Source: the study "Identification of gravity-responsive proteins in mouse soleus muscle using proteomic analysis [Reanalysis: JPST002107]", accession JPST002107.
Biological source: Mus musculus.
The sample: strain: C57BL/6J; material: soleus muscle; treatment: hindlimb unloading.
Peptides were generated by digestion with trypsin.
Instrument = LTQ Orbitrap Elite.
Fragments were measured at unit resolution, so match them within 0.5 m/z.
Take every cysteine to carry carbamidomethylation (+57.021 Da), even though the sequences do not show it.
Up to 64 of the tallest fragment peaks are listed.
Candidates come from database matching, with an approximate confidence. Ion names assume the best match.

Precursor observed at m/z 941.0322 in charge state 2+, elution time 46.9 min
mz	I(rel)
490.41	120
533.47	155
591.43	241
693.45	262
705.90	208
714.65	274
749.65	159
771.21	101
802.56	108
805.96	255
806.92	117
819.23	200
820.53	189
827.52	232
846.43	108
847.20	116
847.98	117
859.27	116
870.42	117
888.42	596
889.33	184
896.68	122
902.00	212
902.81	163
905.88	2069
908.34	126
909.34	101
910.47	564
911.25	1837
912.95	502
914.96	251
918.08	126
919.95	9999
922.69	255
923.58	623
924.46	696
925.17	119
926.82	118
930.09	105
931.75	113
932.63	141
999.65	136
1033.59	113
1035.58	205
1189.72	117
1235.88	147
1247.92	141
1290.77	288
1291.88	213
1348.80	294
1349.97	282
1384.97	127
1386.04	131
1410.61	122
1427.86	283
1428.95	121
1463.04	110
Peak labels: b5 = 591.43 | y12++ = 714.65 | y14++ = 827.52 | b9 = 1035.58 | y11 = 1290.77 | y11 13C = 1291.88 | b12 = 1348.80 | b12 13C = 1349.97 | y12 = 1427.86 | y12 13C = 1428.95
Assignment: VQLLHTQNTSLINTK[+43.0058]K - very low, 35%